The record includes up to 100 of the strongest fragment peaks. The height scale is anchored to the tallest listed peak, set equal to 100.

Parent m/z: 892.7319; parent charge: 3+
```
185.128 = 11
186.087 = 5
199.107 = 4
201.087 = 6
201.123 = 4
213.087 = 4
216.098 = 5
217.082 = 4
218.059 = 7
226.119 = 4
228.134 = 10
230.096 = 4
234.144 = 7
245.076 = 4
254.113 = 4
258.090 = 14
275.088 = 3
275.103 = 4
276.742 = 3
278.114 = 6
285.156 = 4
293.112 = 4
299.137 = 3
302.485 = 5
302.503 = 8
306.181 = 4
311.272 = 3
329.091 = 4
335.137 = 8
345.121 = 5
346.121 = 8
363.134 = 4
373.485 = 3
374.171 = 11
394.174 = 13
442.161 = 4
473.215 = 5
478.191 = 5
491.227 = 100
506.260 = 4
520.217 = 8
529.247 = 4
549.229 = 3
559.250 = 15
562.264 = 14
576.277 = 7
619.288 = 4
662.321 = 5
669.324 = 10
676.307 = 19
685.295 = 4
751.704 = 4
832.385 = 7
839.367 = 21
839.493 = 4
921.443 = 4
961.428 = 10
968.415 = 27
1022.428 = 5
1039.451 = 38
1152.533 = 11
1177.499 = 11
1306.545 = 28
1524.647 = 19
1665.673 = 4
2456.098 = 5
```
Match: KVYDYYETDEFAIAEYNAPC(cam)SK - near certain
Chemical formula: C121H170N26O41S
Monoisotopic mass: 2675.1738 Da
Precursor mass error: +0.0 ppm
Matched intensity: 71%
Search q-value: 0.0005
Protein: Alpha-2-macroglobulin (A2M, P01023)
Location: 1448-1469
Species: Homo sapiens
Specificity: one end was not made by the enzyme
What each peak is: 491.23 [y4]; 1039.45 [y9]; 1306.55 [b10]; 968.42 [y8]; 839.37 [y7]; 1524.65 [b12]; 676.31 [y6]; 258.09 [internal PC(cam)]; 562.26 [y5]; 394.17 [y3]; 1152.53 [y10]; 185.13 [internal AI]; 1177.50 [b9]; 961.43 [b7]; 669.32 [b5]; 346.12 [internal ETD]; 234.14 [y2]; 832.39 [b6]; 201.09 [internal AE]; 278.11 [internal YN]; 186.09 [internal NA]; 478.19 [internal AEYN]; 1022.43 [y9-NH3]; 345.12 [internal PC(cam)S]; 473.22 [y4-H2O]; 506.26 [b4]; 293.11 [internal YE]; 245.08 [internal DE]; 217.08 [internal TD]; 442.16 [internal YDY]; 230.10 [internal PC(cam)-CO]; 275.10 [internal YE-H2O]

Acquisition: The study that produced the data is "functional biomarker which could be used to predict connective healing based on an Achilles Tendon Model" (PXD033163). The sample was sourced from Homo sapiens. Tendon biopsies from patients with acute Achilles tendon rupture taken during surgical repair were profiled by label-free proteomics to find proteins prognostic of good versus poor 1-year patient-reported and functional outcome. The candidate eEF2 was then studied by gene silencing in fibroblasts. The sample: material: Achilles tendon biopsy; clinical group: acute Achilles tendon rupture; method: C18 nanoLC, Q Exactive HF, data-dependent HCD. Protein cleavage by trypsin. The technique used to fragment the peptides was HCD.